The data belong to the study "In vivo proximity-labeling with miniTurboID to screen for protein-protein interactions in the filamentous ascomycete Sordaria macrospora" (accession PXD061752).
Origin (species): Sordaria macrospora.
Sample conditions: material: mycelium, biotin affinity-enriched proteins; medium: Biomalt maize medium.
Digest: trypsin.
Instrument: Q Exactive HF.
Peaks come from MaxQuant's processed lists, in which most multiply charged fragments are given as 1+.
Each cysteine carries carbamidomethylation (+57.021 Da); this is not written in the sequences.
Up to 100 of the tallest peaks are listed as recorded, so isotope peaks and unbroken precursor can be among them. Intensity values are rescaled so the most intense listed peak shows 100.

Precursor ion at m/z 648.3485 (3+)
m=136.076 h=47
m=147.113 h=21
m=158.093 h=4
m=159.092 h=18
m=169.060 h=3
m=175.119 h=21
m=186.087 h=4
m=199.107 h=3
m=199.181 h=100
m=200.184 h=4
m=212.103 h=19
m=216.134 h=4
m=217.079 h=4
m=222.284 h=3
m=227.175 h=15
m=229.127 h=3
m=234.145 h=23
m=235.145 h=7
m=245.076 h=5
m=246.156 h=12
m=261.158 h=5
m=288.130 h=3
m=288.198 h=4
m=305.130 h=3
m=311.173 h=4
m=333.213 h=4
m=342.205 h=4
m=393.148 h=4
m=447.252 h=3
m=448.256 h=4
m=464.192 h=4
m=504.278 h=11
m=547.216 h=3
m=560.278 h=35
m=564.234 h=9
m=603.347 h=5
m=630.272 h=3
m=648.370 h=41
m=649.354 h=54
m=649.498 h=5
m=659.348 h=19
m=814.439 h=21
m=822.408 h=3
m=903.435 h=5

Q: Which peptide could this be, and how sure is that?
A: ILDEYRPNKPNVGNVSK
Match probability: 0.99
Alternatives: none close

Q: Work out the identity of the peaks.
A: 136.08 is immonium Y; 147.11 is y1; 199.18 is a2; 200.18 is a2 iso1; 212.10 is internal PN; 216.13 is y2-H2O; 227.18 is b2; 234.15 is y2; 245.08 is internal DE; 311.17 is internal PNV; 333.21 is y3; 342.21 is b3; 447.25 is y4; 504.28 is y5; 603.35 is y6; 814.44 is y8

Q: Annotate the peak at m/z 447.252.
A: Peak m/z 447.252 -> y4: the last 4 residues (NVSK), charge 1+.